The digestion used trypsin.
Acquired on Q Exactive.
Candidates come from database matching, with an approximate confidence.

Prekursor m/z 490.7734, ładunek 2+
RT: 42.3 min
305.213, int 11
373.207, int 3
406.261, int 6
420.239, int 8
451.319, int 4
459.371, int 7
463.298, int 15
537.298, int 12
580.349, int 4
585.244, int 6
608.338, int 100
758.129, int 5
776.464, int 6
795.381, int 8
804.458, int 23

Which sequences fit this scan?
[TMTpro]-TMAPVAS, 95%

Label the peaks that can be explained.
373.21 = y4+; 406.26 = b1+ +[TMTpro]-T; 537.30 = b2+ +M; 608.34 = b3+ +A; 804.46 = b5+ +PV; 580.35 = a3+; 776.46 = a5+; 305.21 = whole tag

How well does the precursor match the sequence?
The calculated m/z equals 490.7739; accordingly, the error equals -1.1 ppm.